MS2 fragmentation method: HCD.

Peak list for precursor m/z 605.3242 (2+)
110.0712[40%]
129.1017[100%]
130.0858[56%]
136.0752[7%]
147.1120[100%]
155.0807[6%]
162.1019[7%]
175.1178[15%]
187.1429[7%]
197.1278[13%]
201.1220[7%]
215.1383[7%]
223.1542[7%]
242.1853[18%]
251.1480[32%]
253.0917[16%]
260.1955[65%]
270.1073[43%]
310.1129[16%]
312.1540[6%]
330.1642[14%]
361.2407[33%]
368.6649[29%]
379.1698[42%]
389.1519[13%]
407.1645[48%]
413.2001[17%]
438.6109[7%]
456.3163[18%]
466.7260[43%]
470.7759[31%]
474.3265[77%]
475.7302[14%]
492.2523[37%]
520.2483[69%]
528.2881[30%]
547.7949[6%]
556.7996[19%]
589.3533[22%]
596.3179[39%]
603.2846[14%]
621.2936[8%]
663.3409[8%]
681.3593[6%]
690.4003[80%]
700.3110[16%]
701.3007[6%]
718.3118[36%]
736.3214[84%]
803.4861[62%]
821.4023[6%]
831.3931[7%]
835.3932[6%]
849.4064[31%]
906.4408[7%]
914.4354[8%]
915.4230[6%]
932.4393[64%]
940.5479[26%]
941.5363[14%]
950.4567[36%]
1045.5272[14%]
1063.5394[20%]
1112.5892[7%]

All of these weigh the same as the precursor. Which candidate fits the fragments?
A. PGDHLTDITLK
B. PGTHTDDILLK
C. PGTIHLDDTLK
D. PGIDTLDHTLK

Best fit: A

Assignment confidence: 99%
Assignments:
* 110.0712 = imm. H
* 129.1017 = y1-H2O
* 130.0858 = y1-NH3
* 147.1120 = y1
* 155.0807 = b2
* 187.1429 = internal LT-CO
* 197.1278 = internal LT-H2O
* 215.1383 = internal LT
* 223.1542 = internal HL-CO
* 242.1853 = y2-H2O
* 251.1480 = internal HL
* 253.0917 = internal DH
* 260.1955 = y2
* 270.1073 = b3
* 310.1129 = internal GDH
* 312.1540 = internal LTD-H2O
* 330.1642 = internal LTD
* 361.2407 = y3
* 368.6649 = b7 2+
* 379.1698 = a4
* 389.1519 = b4-H2O
* 407.1645 = b4
* 456.3163 = y4-H2O
* 466.7260 = b9-H2O 2+
* 470.7759 = y8 2+
* 474.3265 = y4
* 475.7302 = b9 2+
* 492.2523 = a5
* 520.2483 = b5
* 528.2881 = y9 2+
* 547.7949 = y10-H2O 2+
* 556.7996 = y10 2+
* 589.3533 = y5
* 596.3179 = prec-H2O 2+
* 603.2846 = b6-H2O
* 621.2936 = b6
* 690.4003 = y6
* 718.3118 = b7-H2O
* 736.3214 = b7
* 803.4861 = y7
* 831.3931 = b8-H2O
* 849.4064 = b8
* 932.4393 = b9-H2O
* 940.5479 = y8
* 950.4567 = b9
* 1045.5272 = b10-H2O
* 1063.5394 = b10
* 1112.5892 = y10